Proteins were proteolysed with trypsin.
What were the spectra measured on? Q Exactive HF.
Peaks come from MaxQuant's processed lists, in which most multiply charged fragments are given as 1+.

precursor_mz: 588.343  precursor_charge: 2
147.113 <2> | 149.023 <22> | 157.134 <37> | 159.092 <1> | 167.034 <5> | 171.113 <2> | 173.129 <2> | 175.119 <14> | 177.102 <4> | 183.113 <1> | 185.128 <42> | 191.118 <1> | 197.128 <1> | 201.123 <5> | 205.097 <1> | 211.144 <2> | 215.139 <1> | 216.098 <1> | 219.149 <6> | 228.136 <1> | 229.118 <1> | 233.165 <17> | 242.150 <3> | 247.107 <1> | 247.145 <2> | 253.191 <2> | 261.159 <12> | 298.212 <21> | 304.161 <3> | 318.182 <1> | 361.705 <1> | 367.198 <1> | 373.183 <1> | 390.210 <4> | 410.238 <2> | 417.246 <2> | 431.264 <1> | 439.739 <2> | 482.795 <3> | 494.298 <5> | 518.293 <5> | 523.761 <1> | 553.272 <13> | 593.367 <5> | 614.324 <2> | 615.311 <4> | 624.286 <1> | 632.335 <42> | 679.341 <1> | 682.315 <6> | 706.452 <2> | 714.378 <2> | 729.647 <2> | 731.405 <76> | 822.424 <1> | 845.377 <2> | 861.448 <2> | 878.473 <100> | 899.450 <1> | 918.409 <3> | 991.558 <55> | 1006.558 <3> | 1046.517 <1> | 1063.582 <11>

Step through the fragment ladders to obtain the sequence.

The 2+ precursor at m/z 588.343 corresponds to a neutral mass of 1174.671 Da.

y series | from C-terminus | start H2O + H+ (19.018):
y1 175.119: +156.101 = R
y2 304.161: +129.042 = E
y3 417.246: +113.085 = L/I
y4 518.293: +101.047 = T
y5 632.335: +114.042 = N
y6 731.405: +99.070 = V
y7 878.473: +147.068 = F
y8 991.558: +113.085 = L/I
What remains between the final y ion and the whole peptide (MH+)? 184.12 = possibly A + L/I (order not shown)

b fragments, read from the N-terminus, starting with one proton (1.007):
b2 185.128: +184.121 = possibly A + L/I (order not shown)
b3 298.212: +113.084 = L/I

So far the sequence reads <gap 184.121>LFVNTLER, with masses in place of the unread parts. L is written for L/I.

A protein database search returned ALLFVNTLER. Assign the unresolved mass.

184.121 = AL (calculated 184.121)
Whole peptide: calculated 1174.671 Da, measured 1174.671.

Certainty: 99%
Interpreted peaks: 175.119: y1; 304.161: y2; 417.246: y3; 518.293: y4; 632.335: y5; 731.405: y6; 878.473: y7; 439.739: y7++; 991.558: y8; 185.128: b2; 298.212: b3; 614.324: y5-H2O; 615.311: y5-NH3; 714.378: y6-NH3; 861.448: y7-NH3; 157.134: a2; 197.128: int(TL-H2O); 215.139: int(TL); 216.098: int(NT); 219.149: int(FV-CO); 233.165: int(LF-CO); 247.145: int(FV); 261.159: int(LF)